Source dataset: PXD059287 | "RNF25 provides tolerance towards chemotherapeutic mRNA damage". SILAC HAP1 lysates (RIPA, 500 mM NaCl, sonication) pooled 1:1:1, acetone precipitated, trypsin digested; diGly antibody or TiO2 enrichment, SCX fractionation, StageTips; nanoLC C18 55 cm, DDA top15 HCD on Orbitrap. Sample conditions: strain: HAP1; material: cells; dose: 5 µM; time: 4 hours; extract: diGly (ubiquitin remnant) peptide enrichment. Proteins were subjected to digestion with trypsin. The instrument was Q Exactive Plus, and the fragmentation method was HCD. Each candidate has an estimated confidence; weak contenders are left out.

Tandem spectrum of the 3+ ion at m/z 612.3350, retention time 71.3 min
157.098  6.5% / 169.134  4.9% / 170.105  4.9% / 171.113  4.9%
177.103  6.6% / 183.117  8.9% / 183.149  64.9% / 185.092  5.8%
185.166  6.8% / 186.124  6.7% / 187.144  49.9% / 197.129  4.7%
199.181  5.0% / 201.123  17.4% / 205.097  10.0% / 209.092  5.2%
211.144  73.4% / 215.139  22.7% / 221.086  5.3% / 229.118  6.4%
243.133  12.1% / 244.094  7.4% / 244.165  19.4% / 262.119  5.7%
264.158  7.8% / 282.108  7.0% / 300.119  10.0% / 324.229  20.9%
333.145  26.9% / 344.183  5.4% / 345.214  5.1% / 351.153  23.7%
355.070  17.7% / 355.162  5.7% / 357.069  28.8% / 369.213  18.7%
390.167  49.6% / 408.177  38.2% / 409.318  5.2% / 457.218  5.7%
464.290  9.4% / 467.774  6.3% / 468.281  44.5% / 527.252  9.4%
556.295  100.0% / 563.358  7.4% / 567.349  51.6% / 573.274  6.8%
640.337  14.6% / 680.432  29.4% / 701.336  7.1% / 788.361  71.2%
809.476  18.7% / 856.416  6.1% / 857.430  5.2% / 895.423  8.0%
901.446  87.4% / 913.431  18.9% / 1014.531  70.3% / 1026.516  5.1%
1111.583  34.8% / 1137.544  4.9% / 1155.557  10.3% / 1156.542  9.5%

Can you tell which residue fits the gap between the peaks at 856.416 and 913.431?
Between the peaks lies a gap of 57.015, matching glycine (G), for which the residue mass is 57.021.

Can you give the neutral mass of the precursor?
1833.983 Da, where the mass equals 3 times (m/z − 1.00728).

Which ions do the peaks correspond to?
369.213 [y3] | 468.281 [y4] | 567.349 [y5] | 680.432 [y6] | 809.476 [y7] | 527.252 [b5] | 640.337 [b6] | 856.416 [b8] | 913.431 [b9] | 1026.516 [b10] | 1155.557 [b11] | 895.423 [b9-H2O] | 1137.544 [b11-H2O] | 171.113 [a2]

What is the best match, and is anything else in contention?
TPQEAITDGLEIVVSPR[+10.0083], 0.99